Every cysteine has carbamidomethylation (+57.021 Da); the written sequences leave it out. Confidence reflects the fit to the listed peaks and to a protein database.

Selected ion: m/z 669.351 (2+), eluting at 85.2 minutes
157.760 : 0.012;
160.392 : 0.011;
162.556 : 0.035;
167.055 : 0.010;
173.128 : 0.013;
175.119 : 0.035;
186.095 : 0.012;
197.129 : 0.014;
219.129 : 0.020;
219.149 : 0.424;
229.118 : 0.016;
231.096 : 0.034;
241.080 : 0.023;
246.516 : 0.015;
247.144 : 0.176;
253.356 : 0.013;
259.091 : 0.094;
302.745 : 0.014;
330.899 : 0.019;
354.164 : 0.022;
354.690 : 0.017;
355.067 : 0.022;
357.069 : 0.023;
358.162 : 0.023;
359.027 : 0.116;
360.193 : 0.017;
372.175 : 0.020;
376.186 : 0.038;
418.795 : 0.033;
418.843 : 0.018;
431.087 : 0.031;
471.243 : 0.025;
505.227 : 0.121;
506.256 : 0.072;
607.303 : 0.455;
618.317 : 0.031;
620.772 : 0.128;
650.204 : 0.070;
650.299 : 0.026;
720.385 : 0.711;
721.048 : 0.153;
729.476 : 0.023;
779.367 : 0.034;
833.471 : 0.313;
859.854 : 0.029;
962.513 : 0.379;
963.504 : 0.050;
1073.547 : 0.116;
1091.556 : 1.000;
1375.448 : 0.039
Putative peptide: FVEEIITETTR (confidence 99%)
Modifications: none
Calculated monoisotopic mass: 1336.6874 Da
Matched intensity: 80%
Cleavages seen: 7 of 10
Measured neutral mass: 1336.687 Da
Residues the ladder does not order: F1-V2, E8-T10
Matched peaks: 175.119 (y1) | 219.149 (a2) | 229.118 (int VE) | 231.096 (int TE) | 241.080 (int EE-H2O) | 247.144 (b2) | 259.091 (int EE) | 354.164 (int EEI-H2O) | 358.162 (int VEE) | 372.175 (int EEI) | 376.186 (b3) | 471.243 (int VEEI) | 505.227 (b4) | 506.256 (y4) | 607.303 (y5) | 618.317 (b5) | 720.385 (y6) | 833.471 (y7) | 962.513 (y8) | 1073.547 (y9-H2O) | 1091.556 (y9)

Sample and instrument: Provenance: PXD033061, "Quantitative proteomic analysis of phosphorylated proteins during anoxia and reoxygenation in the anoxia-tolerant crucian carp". The material is from Carassius carassius. Sample details: material: brain; extract: phosphopeptides (TiO2 enrichment). Cleaved with trypsin. Analysis was carried out on Q Exactive.